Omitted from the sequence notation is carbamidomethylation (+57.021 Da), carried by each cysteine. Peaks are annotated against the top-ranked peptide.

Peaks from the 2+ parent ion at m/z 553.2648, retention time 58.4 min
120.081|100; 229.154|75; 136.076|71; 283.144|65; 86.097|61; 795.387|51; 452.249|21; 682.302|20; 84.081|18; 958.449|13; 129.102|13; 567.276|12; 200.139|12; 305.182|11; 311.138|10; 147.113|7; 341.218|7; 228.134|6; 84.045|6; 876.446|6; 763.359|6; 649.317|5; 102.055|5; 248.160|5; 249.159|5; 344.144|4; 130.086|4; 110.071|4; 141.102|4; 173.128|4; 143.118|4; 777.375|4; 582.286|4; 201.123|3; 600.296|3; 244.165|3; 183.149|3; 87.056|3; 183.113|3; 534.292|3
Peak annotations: 147.113: y1+ | 248.160: y2+ | 305.182: y3+ | 452.249: y4+ | 567.276: y5+ | 682.302: y6+ | 795.387: y7+ | 958.449: y8+ | 311.138: b2+ | 129.102: y1-H2O+ | 130.086: y1-NH3+ | 777.375: y7-H2O+ | 283.144: a2+ | 344.144: int(LDD) | 84.081: immonium K-NH3 | 86.097: immonium L/I | 120.081: immonium F | 136.076: immonium Y
ID: FYLDDFGTK
P(correct): 0.99
Competing matches: -
Modifications: none | Monoisotopic mass: 1104.5128 Da | Matched intensity: 74% | Cleavages seen: 8 of 8 | From protein: Collagen alpha-6(VI) chain (COL6A6, A6NMZ7) | Position in protein: 861-869 | Neutral mass: 1104.515 Da | Cleavage: one end was not made by the enzyme | Residues the ladder does not order: none

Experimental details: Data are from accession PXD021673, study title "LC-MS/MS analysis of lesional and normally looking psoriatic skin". Species sampled: Homo sapiens. Recorded for this sample: material: healthy skin; clinical group: healthy volunteer. Digested with trypsin. Run on Q Exactive, fragmented with HCD.